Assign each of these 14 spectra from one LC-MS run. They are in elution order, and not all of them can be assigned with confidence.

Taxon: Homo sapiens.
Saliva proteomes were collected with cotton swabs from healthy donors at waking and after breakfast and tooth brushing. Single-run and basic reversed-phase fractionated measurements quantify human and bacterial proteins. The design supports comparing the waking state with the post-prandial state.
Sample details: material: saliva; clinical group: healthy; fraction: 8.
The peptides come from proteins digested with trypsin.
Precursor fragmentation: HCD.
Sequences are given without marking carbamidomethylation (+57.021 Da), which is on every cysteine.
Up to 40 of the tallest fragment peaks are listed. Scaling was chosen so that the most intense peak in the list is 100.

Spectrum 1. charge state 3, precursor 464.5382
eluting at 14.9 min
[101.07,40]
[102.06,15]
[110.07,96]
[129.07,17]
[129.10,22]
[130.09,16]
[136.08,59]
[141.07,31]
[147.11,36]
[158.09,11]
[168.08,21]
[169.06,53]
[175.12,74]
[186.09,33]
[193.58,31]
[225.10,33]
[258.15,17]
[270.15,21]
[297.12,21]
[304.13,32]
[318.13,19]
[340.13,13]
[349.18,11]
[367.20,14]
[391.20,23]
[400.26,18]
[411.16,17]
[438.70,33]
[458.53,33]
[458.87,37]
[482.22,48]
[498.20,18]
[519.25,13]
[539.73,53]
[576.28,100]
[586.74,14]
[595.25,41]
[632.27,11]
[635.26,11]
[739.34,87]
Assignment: QGQN[Deamidated]SHYGQTDR (confidence 95%)
Elemental formula: C55H82N20O23
Bonds covered: 10 of 11
Observed mass: 1390.593 Da
Residues the ladder does not order: T10-D11
Assignments:
[101.07,40] = a1
[102.06,15] = ?
[110.07,96] = immonium H
[129.07,17] = ?
[129.10,22] = ?
[130.09,16] = ?
[136.08,59] = immonium Y
[141.07,31] = ?
[147.11,36] = ?
[158.09,11] = a2
[168.08,21] = b2-H2O
[169.06,53] = b2-NH3
[175.12,74] = y1
[186.09,33] = b2
[193.58,31] = ?
[225.10,33] = int SH
[258.15,17] = ?
[270.15,21] = ?
[297.12,21] = b3-NH3
[304.13,32] = ?
[318.13,19] = b6-H2O++
[340.13,13] = int N[Deamidated]SH
[349.18,11] = ?
[367.20,14] = ?
[391.20,23] = y3
[400.26,18] = ?
[411.16,17] = b4-H2O
[438.70,33] = y7++
[458.53,33] = precursor-H2O+++
[458.87,37] = precursor-H2O+++ isotope
[482.22,48] = y8++
[498.20,18] = b5-H2O
[519.25,13] = y4
[539.73,53] = y9++
[576.28,100] = y5
[586.74,14] = ?
[595.25,41] = y10-NH3++
[632.27,11] = y11++
[635.26,11] = b6-H2O
[739.34,87] = y6

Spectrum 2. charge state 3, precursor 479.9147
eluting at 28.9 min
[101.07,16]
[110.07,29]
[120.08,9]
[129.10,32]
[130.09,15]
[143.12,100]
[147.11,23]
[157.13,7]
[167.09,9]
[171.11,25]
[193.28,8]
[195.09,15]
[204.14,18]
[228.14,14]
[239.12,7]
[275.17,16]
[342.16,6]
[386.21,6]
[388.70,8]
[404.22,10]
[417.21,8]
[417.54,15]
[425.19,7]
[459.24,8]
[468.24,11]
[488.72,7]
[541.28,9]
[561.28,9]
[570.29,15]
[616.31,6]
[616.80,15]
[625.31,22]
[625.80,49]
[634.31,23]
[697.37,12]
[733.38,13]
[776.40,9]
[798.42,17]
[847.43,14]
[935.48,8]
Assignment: AVQGFHTGVHQ[Deamidated]AGK (confidence 99%)
Elemental formula: C63H96N20O19
Bonds covered: 10 of 13
Observed mass: 1436.722 Da
Residues the ladder does not order: A1-V2, G4-F5, G8-V9
Assignments:
[101.07,16] = immonium Q
[110.07,29] = immonium H
[120.08,9] = immonium F
[129.10,32] = y1-H2O
[130.09,15] = y1-NH3
[143.12,100] = a2
[147.11,23] = y1
[157.13,7] = ?
[167.09,9] = ?
[171.11,25] = b2
[193.28,8] = ?
[195.09,15] = ?
[204.14,18] = y2
[228.14,14] = int VQ
[239.12,7] = int HT
[275.17,16] = y3
[342.16,6] = int GFH
[386.21,6] = y4-H2O
[388.70,8] = ?
[404.22,10] = y4
[417.21,8] = ?
[417.54,15] = ?
[425.19,7] = ?
[459.24,8] = y9-H2O++
[468.24,11] = y9++
[488.72,7] = ?
[541.28,9] = y5
[561.28,9] = y11-H2O++
[570.29,15] = y11++
[616.31,6] = ?
[616.80,15] = ?
[625.31,22] = y12-H2O++
[625.80,49] = y12-NH3++
[634.31,23] = y12++
[697.37,12] = y7
[733.38,13] = ?
[776.40,9] = ?
[798.42,17] = y8
[847.43,14] = ?
[935.48,8] = y9

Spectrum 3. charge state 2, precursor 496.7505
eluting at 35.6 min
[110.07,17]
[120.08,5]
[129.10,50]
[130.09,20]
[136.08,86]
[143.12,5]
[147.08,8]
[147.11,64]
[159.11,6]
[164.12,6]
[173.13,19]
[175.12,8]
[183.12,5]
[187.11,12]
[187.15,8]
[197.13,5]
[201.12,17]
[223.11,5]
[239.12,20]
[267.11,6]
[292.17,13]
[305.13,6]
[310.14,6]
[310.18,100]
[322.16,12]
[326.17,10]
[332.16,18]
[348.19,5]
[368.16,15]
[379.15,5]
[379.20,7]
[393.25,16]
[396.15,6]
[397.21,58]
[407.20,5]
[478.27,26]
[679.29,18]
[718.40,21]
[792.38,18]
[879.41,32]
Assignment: ISLSN[Deamidated]ESNK (confidence 85%); alternatively ISLSNESN[Deamidated]K (confidence 10%)
These differ only in where the modification sits.
Elemental formula: C40H69N11O18
Bonds covered: 5 of 8
Observed mass: 991.486 Da
Residues the ladder does not order: S4-E6, S7-N8
Assignments (first sequence):
[110.07,17] = ?
[120.08,5] = ?
[129.10,50] = y1-H2O
[130.09,20] = y1-NH3
[136.08,86] = ?
[143.12,5] = ?
[147.08,8] = ?
[147.11,64] = y1
[159.11,6] = ?
[164.12,6] = ?
[173.13,19] = a2
[175.12,8] = ?
[183.12,5] = ?
[187.11,12] = ?
[187.15,8] = ?
[197.13,5] = ?
[201.12,17] = b2
[223.11,5] = ?
[239.12,20] = ?
[267.11,6] = ?
[292.17,13] = ?
[305.13,6] = ?
[310.14,6] = ?
[310.18,100] = ?
[322.16,12] = ?
[326.17,10] = ?
[332.16,18] = ?
[348.19,5] = y3
[368.16,15] = ?
[379.15,5] = ?
[379.20,7] = ?
[393.25,16] = ?
[396.15,6] = ?
[397.21,58] = ?
[407.20,5] = ?
[478.27,26] = ?
[679.29,18] = y6
[718.40,21] = ?
[792.38,18] = y7
[879.41,32] = y8

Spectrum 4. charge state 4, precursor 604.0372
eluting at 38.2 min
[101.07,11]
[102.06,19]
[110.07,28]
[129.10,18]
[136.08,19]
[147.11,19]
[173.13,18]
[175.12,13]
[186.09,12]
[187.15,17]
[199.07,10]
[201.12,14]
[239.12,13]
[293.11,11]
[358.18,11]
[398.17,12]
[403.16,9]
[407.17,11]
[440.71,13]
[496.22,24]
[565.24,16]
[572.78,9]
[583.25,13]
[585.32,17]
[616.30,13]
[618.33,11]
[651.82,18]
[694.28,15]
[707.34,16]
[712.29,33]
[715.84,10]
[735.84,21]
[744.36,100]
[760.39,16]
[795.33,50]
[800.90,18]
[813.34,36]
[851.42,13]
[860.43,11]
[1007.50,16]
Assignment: HTQQ[Deamidated]SETLGQASHFNQTNQQK (confidence 55%); alternatively HTQ[Deamidated]QSETLGQASHFNQTNQQK (confidence 45%)
These differ only in where the modification sits.
Observed mass: 2412.120 Da
Assignments (first sequence):
[101.07,11] = immonium Q
[102.06,19] = immonium E
[110.07,28] = immonium H
[129.10,18] = y1-H2O
[136.08,19] = ?
[147.11,19] = y1
[173.13,18] = ?
[175.12,13] = ?
[186.09,12] = int GQ
[187.15,17] = ?
[199.07,10] = ?
[201.12,14] = ?
[239.12,13] = b2
[293.11,11] = ?
[358.18,11] = ?
[398.17,12] = b7-H2O++
[403.16,9] = ?
[407.17,11] = b7++
[440.71,13] = ?
[496.22,24] = b4
[565.24,16] = b5-H2O
[572.78,9] = y9++
[583.25,13] = b5
[585.32,17] = ?
[616.30,13] = y10++
[618.33,11] = y5
[651.82,18] = y11++
[694.28,15] = b6-H2O
[707.34,16] = y12-NH3++
[712.29,33] = b6
[715.84,10] = y12++
[735.84,21] = y13-NH3++
[744.36,100] = y13++
[760.39,16] = ?
[795.33,50] = b7-H2O
[800.90,18] = y14++
[813.34,36] = b7
[851.42,13] = y15++
[860.43,11] = y7
[1007.50,16] = y8

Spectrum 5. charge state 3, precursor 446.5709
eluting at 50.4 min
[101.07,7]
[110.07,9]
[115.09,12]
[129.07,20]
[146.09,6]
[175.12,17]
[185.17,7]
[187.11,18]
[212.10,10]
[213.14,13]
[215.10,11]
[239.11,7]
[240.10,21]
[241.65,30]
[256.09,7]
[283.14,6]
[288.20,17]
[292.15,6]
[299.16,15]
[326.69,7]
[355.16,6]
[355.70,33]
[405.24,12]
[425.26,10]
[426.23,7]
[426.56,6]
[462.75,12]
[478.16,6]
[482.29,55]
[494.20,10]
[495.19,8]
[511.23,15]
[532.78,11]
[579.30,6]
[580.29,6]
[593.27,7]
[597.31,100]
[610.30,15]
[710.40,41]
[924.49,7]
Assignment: Q[Deamidated]QRDVLDGHLR (confidence 75%); alternatively QQR[Deamidated]DVLDGHLR (confidence 20%)
These differ only in where the modification sits.
Observed mass: 1336.691 Da
Assignments (first sequence):
[101.07,7] = immonium Q
[110.07,9] = immonium H
[115.09,12] = ?
[129.07,20] = ?
[146.09,6] = ?
[175.12,17] = y1
[185.17,7] = ?
[187.11,18] = int DV-CO
[212.10,10] = ?
[213.14,13] = y3++
[215.10,11] = int DV
[239.11,7] = ?
[240.10,21] = b2-H2O
[241.65,30] = y4++
[256.09,7] = ?
[283.14,6] = ?
[288.20,17] = y2
[292.15,6] = ?
[299.16,15] = y5++
[326.69,7] = ?
[355.16,6] = ?
[355.70,33] = y6++
[405.24,12] = y7++
[425.26,10] = y3
[426.23,7] = ?
[426.56,6] = ?
[462.75,12] = y8++
[478.16,6] = ?
[482.29,55] = y4
[494.20,10] = ?
[495.19,8] = ?
[511.23,15] = b4-H2O
[532.78,11] = ?
[579.30,6] = y5-H2O
[580.29,6] = y5-NH3
[593.27,7] = ?
[597.31,100] = y5
[610.30,15] = b5-H2O
[710.40,41] = y6
[924.49,7] = y8

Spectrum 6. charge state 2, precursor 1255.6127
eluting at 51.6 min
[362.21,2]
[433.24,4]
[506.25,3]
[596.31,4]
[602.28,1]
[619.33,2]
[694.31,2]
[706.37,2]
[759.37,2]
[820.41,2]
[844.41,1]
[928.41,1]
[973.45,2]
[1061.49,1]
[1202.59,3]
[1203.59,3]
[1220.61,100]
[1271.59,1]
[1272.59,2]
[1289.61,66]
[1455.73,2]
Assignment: IMKAQAYQ[Deamidated]TGKDISTNYYASQK (confidence 40%); alternatively IMKAQ[Deamidated]AYQTGKDISTNYYASQK (confidence 35%); alternatively IMKAQAYQTGKDISTNYYASQK isolated at M+1 (confidence 15%)
Observed mass: 2509.211 Da
Assignments (first sequence):
[362.21,2] = y3
[433.24,4] = y4
[506.25,3] = ?
[596.31,4] = y5
[602.28,1] = ?
[619.33,2] = ?
[694.31,2] = ?
[706.37,2] = ?
[759.37,2] = y6
[820.41,2] = ?
[844.41,1] = ?
[928.41,1] = ?
[973.45,2] = ?
[1061.49,1] = y9
[1202.59,3] = ?
[1203.59,3] = ?
[1220.61,100] = ?
[1271.59,1] = y11-H2O
[1272.59,2] = y11-NH3
[1289.61,66] = y11
[1455.73,2] = ?

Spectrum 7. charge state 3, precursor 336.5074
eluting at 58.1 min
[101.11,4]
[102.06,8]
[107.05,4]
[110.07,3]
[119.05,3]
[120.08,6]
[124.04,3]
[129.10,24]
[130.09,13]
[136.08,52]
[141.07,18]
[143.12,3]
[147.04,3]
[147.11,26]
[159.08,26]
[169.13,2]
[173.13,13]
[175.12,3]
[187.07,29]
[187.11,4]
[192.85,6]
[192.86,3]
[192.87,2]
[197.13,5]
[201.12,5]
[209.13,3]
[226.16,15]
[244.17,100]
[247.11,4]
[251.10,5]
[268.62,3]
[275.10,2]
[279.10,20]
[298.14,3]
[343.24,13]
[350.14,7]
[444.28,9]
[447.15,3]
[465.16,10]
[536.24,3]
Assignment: GEYDVTVPK (confidence 99%)
Elemental formula: C45H70N10O16
Bonds covered: 7 of 8
Observed mass: 1006.500 Da
Residues the ladder does not order: G1-E2
Assignments:
[101.11,4] = immonium K
[102.06,8] = immonium E
[107.05,4] = ?
[110.07,3] = ?
[119.05,3] = ?
[120.08,6] = ?
[124.04,3] = ?
[129.10,24] = y1-H2O
[130.09,13] = y1-NH3
[136.08,52] = immonium Y
[141.07,18] = ?
[143.12,3] = ?
[147.04,3] = ?
[147.11,26] = y1
[159.08,26] = a2
[169.13,2] = int VP-CO
[173.13,13] = int VT-CO
[175.12,3] = ?
[187.07,29] = b2
[187.11,4] = ?
[192.85,6] = ?
[192.86,3] = ?
[192.87,2] = ?
[197.13,5] = int VP
[201.12,5] = int VT
[209.13,3] = ?
[226.16,15] = y2-H2O
[244.17,100] = y2
[247.11,4] = ?
[251.10,5] = int YD-CO
[268.62,3] = ?
[275.10,2] = ?
[279.10,20] = int YD
[298.14,3] = ?
[343.24,13] = y3
[350.14,7] = b3
[444.28,9] = y4
[447.15,3] = b4-H2O
[465.16,10] = b4
[536.24,3] = ?

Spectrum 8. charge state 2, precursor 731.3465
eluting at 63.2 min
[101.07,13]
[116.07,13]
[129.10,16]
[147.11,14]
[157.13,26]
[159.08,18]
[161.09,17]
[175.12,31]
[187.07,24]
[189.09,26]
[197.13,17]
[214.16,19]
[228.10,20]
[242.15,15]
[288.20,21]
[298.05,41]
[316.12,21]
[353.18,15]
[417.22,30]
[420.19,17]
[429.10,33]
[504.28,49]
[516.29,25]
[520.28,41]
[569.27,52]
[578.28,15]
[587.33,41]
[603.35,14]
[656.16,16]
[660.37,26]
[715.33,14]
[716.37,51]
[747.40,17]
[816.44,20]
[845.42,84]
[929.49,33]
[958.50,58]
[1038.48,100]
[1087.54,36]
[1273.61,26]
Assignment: STGQ[Deamidated]ELEEAVQNR (confidence 99%)
Elemental formula: C58H96N18O26
Bonds covered: 9 of 12
Observed mass: 1460.678 Da
Residues the ladder does not order: S1-T2, G3-Q4, Q11-N12
Assignments:
[101.07,13] = immonium Q
[116.07,13] = ?
[129.10,16] = ?
[147.11,14] = ?
[157.13,26] = ?
[159.08,18] = ?
[161.09,17] = a2
[175.12,31] = y1
[187.07,24] = ?
[189.09,26] = b2
[197.13,17] = ?
[214.16,19] = ?
[228.10,20] = b3-H2O
[242.15,15] = ?
[288.20,21] = ?
[298.05,41] = ?
[316.12,21] = int GQ[Deamidated]E
[353.18,15] = ?
[417.22,30] = y3
[420.19,17] = ?
[429.10,33] = ?
[504.28,49] = ?
[516.29,25] = y4
[520.28,41] = ?
[569.27,52] = ?
[578.28,15] = ?
[587.33,41] = y5
[603.35,14] = ?
[656.16,16] = ?
[660.37,26] = ?
[715.33,14] = ?
[716.37,51] = y6
[747.40,17] = ?
[816.44,20] = ?
[845.42,84] = y7
[929.49,33] = ?
[958.50,58] = y8
[1038.48,100] = ?
[1087.54,36] = y9
[1273.61,26] = y11

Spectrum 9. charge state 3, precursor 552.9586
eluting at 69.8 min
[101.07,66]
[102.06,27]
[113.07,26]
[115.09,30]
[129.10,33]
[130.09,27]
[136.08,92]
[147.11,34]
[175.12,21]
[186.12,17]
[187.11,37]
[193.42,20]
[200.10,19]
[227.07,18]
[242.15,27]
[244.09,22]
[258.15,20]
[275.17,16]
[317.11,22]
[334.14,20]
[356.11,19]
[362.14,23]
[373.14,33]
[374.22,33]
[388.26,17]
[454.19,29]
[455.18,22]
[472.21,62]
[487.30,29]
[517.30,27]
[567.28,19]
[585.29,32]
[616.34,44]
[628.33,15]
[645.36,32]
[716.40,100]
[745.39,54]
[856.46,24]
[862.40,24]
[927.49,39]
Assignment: QDEVLQAR[Deamidated]AQELQK (confidence 98%)
Elemental formula: C69H117N21O26
Bonds covered: 10 of 13
Observed mass: 1655.854 Da
Residues the ladder does not order: Q1-D2, Q6-R8
Assignments:
[101.07,66] = a1
[102.06,27] = immonium E
[113.07,26] = ?
[115.09,30] = ?
[129.10,33] = y1-H2O
[130.09,27] = y1-NH3
[136.08,92] = ?
[147.11,34] = y1
[175.12,21] = ?
[186.12,17] = ?
[187.11,37] = ?
[193.42,20] = ?
[200.10,19] = int QA
[227.07,18] = b2-NH3
[242.15,27] = int LQ
[244.09,22] = b2
[258.15,20] = y2-NH3
[275.17,16] = y2
[317.11,22] = ?
[334.14,20] = ?
[356.11,19] = b3-NH3
[362.14,23] = ?
[373.14,33] = b3
[374.22,33] = ?
[388.26,17] = y3
[454.19,29] = b4-H2O
[455.18,22] = b4-NH3
[472.21,62] = b4
[487.30,29] = ?
[517.30,27] = y4
[567.28,19] = b5-H2O
[585.29,32] = b5
[616.34,44] = ?
[628.33,15] = y5-NH3
[645.36,32] = y5
[716.40,100] = y6
[745.39,54] = ?
[856.46,24] = y7-NH3
[862.40,24] = ?
[927.49,39] = y8-NH3

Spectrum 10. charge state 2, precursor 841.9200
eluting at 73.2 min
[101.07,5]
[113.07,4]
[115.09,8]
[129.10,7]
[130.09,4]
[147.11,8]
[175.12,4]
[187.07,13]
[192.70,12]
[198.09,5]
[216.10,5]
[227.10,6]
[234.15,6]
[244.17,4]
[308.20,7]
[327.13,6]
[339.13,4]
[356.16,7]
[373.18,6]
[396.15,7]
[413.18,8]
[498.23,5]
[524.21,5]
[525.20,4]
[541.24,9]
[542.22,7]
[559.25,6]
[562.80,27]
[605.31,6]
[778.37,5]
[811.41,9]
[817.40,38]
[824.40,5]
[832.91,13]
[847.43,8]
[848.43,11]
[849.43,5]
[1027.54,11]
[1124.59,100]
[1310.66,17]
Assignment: QSR[Deamidated]GEPPLPEEDLSK (confidence 99%)
Elemental formula: C71H115N19O28
Bonds covered: 7 of 14
Observed mass: 1681.825 Da
Residues the ladder does not order: Q1-S2, G4-E5, P7-L8, P9-L13
Assignments:
[101.07,5] = a1
[113.07,4] = ?
[115.09,8] = ?
[129.10,7] = y1-H2O
[130.09,4] = y1-NH3
[147.11,8] = y1
[175.12,4] = ?
[187.07,13] = int GE
[192.70,12] = ?
[198.09,5] = b2-H2O
[216.10,5] = b2
[227.10,6] = int EP
[234.15,6] = y2
[244.17,4] = ?
[308.20,7] = int PPL
[327.13,6] = ?
[339.13,4] = ?
[356.16,7] = b3-NH3
[373.18,6] = b3
[396.15,7] = ?
[413.18,8] = b4-NH3
[498.23,5] = ?
[524.21,5] = ?
[525.20,4] = ?
[541.24,9] = b5-H2O
[542.22,7] = b5-NH3
[559.25,6] = b5
[562.80,27] = y10++
[605.31,6] = ?
[778.37,5] = ?
[811.41,9] = ?
[817.40,38] = y7
[824.40,5] = ?
[832.91,13] = precursor-H2O++
[847.43,8] = ?
[848.43,11] = b8-H2O
[849.43,5] = ?
[1027.54,11] = y9
[1124.59,100] = y10
[1310.66,17] = y12

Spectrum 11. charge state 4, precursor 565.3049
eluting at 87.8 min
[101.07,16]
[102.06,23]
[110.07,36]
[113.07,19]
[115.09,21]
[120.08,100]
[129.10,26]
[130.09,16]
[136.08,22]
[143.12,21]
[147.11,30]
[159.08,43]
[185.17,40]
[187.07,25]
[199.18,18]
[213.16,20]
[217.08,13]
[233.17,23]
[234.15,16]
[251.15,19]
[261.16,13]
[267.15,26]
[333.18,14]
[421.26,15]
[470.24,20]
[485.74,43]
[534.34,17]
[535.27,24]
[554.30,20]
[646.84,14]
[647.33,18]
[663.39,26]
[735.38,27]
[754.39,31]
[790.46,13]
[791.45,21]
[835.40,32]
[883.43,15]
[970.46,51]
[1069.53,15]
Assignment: IHGLLEAGRQ[Deamidated]LVSEGNIHADK (confidence 95%)
Elemental formula: C97H160N30O32
Bonds covered: 12 of 20
Observed mass: 2257.190 Da
Residues the ladder does not order: I1-H2, G3-L4, A7-G8, R9-L11, G15-I17, A19-D20
Assignments:
[101.07,16] = ?
[102.06,23] = immonium E
[110.07,36] = immonium H
[113.07,19] = ?
[115.09,21] = ?
[120.08,100] = ?
[129.10,26] = y1-H2O
[130.09,16] = y1-NH3
[136.08,22] = ?
[143.12,21] = ?
[147.11,30] = y1
[159.08,43] = int EG-CO
[185.17,40] = int LV-CO
[187.07,25] = int EG
[199.18,18] = ?
[213.16,20] = int LV
[217.08,13] = int SE
[233.17,23] = ?
[234.15,16] = ?
[251.15,19] = b2
[261.16,13] = ?
[267.15,26] = ?
[333.18,14] = y3
[421.26,15] = b4
[470.24,20] = y4
[485.74,43] = y9++
[534.34,17] = b5
[535.27,24] = y10++
[554.30,20] = ?
[646.84,14] = ?
[647.33,18] = y12-H2O++
[663.39,26] = b6
[735.38,27] = ?
[754.39,31] = y7
[790.46,13] = ?
[791.45,21] = b8
[835.40,32] = ?
[883.43,15] = y8
[970.46,51] = y9
[1069.53,15] = y10

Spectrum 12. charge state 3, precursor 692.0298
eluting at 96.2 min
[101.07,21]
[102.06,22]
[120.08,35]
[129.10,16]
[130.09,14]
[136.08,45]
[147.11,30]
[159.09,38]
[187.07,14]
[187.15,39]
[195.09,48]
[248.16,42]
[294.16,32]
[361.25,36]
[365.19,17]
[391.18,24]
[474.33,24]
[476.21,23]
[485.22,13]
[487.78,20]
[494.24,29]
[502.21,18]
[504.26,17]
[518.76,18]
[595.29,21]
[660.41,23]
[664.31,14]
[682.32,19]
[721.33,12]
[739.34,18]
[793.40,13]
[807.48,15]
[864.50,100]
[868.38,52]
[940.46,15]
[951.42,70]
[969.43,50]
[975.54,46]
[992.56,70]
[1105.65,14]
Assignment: GHVAETSGETIQGFWLLTK (confidence 99%)
Elemental formula: C94H144N24O29
Bonds covered: 17 of 18
Observed mass: 2073.068 Da
Residues the ladder does not order: G1-H2
Assignments:
[101.07,21] = immonium Q
[102.06,22] = immonium E
[120.08,35] = immonium F
[129.10,16] = y1-H2O
[130.09,14] = y1-NH3
[136.08,45] = ?
[147.11,30] = y1
[159.09,38] = immonium W
[187.07,14] = int GE
[187.15,39] = ?
[195.09,48] = b2
[248.16,42] = y2
[294.16,32] = b3
[361.25,36] = y3
[365.19,17] = b4
[391.18,24] = int GFW
[474.33,24] = y4
[476.21,23] = b10-H2O++
[485.22,13] = b10++
[487.78,20] = y8-H2O++
[494.24,29] = b5
[502.21,18] = ?
[504.26,17] = int GFWL
[518.76,18] = ?
[595.29,21] = b6
[660.41,23] = y5
[664.31,14] = b7-H2O
[682.32,19] = b7
[721.33,12] = b8-H2O
[739.34,18] = b8
[793.40,13] = ?
[807.48,15] = y6
[864.50,100] = y7
[868.38,52] = b9
[940.46,15] = ?
[951.42,70] = b10-H2O
[969.43,50] = b10
[975.54,46] = y8-NH3
[992.56,70] = y8
[1105.65,14] = y9

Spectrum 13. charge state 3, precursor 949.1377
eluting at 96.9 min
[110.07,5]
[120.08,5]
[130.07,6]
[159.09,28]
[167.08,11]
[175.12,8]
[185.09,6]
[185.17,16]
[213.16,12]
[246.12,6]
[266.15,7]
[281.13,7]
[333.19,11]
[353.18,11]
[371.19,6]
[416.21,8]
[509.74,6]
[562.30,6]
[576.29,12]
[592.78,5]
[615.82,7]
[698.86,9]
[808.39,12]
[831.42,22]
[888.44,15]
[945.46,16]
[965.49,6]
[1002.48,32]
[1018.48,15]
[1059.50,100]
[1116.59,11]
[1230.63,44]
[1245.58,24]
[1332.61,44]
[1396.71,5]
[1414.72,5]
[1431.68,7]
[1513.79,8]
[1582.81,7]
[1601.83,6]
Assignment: VLPDHPWGTLNPSVSWGGGGPGTGWGTR (confidence 99%)
Elemental formula: C129H185N37O37
Bonds covered: 15 of 27
Observed mass: 2844.391 Da
Residues the ladder does not order: V1-L2, P3-H5, P6-L10, P12-S13, P21-T23, G24-W25, G26-T27
Assignments:
[110.07,5] = immonium H
[120.08,5] = ?
[130.07,6] = ?
[159.09,28] = immonium W
[167.08,11] = int PS-H2O
[175.12,8] = y1
[185.09,6] = int PS
[185.17,16] = a2
[213.16,12] = b2
[246.12,6] = ?
[266.15,7] = ?
[281.13,7] = ?
[333.19,11] = y3
[353.18,11] = ?
[371.19,6] = int PSVS
[416.21,8] = y8++
[509.74,6] = ?
[562.30,6] = b5
[576.29,12] = y5
[592.78,5] = ?
[615.82,7] = b11++
[698.86,9] = b13-H2O++
[808.39,12] = y17++
[831.42,22] = y8
[888.44,15] = y9
[945.46,16] = y10
[965.49,6] = ?
[1002.48,32] = y11
[1018.48,15] = ?
[1059.50,100] = y12
[1116.59,11] = b10
[1230.63,44] = b11
[1245.58,24] = y13
[1332.61,44] = y14
[1396.71,5] = b13-H2O
[1414.72,5] = b13
[1431.68,7] = y15
[1513.79,8] = b14
[1582.81,7] = b15-H2O
[1601.83,6] = ?

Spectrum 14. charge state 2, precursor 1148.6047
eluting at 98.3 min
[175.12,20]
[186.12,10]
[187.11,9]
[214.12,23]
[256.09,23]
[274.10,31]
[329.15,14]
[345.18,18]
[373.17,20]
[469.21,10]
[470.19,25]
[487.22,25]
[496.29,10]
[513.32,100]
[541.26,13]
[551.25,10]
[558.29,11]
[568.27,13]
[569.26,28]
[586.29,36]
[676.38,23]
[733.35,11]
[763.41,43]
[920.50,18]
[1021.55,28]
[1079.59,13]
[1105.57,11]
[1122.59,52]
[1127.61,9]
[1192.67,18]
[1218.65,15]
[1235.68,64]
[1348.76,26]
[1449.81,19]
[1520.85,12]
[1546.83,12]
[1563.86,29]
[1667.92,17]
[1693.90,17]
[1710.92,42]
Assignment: GTDVNVFNTILTTR[Deamidated]SYPQLR (confidence 99%)
Elemental formula: C101H162N28O33
Bonds covered: 15 of 19
Observed mass: 2295.195 Da
Residues the ladder does not order: G1-D3, P17-L19
Assignments:
[175.12,20] = y1
[186.12,10] = int VN-CO
[187.11,9] = ?
[214.12,23] = int VN
[256.09,23] = b3-H2O
[274.10,31] = b3
[329.15,14] = int DVN
[345.18,18] = a4
[373.17,20] = b4
[469.21,10] = b5-H2O
[470.19,25] = b5-NH3
[487.22,25] = b5
[496.29,10] = y4-NH3
[513.32,100] = y4
[541.26,13] = ?
[551.25,10] = ?
[558.29,11] = a6
[568.27,13] = b6-H2O
[569.26,28] = b6-NH3
[586.29,36] = b6
[676.38,23] = y5
[733.35,11] = b7
[763.41,43] = y6
[920.50,18] = y7
[1021.55,28] = y8
[1079.59,13] = ?
[1105.57,11] = y9-NH3
[1122.59,52] = y9
[1127.61,9] = ?
[1192.67,18] = ?
[1218.65,15] = y10-NH3
[1235.68,64] = y10
[1348.76,26] = y11
[1449.81,19] = y12
[1520.85,12] = ?
[1546.83,12] = y13-NH3
[1563.86,29] = y13
[1667.92,17] = ?
[1693.90,17] = y14-NH3
[1710.92,42] = y14